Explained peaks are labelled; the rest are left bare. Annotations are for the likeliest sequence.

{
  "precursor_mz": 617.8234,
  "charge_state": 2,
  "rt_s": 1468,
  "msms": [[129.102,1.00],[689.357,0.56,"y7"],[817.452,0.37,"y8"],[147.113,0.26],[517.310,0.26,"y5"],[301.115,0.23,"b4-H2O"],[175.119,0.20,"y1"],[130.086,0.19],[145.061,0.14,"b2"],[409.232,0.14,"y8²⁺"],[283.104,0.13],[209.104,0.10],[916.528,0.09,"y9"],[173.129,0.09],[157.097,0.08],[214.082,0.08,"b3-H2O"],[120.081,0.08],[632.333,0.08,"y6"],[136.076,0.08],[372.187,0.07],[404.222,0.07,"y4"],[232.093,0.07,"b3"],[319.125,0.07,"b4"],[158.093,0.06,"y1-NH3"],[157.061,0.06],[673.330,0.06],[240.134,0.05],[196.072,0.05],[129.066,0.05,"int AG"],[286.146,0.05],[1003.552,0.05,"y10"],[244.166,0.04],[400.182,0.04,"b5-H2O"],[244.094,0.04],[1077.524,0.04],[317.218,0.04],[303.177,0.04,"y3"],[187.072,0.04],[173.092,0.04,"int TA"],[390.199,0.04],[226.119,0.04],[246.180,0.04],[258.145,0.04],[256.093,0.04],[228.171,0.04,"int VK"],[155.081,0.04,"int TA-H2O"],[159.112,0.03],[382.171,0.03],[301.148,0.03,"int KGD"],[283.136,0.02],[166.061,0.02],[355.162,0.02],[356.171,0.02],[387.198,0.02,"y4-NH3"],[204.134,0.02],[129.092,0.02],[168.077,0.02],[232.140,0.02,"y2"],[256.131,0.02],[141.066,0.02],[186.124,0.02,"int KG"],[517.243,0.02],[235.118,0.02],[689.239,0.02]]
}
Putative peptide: SGSSVKGDITAGR, 0.99
Mods: none
Formula: C49H87N17O20
Share of listed intensity explained: 47%
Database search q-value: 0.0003
From protein: Polymer-forming cytoskeletal protein (TDE_1707, Q73M04)
Location: 85-97
Precursor neutral mass: 1233.632 Da

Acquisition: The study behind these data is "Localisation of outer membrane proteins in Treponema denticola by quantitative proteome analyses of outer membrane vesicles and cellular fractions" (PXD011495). The sample was prepared from Treponema denticola ATCC 35405. The digesting enzyme was trypsin. Mass spectrometer Q Exactive, fragmentation HCD.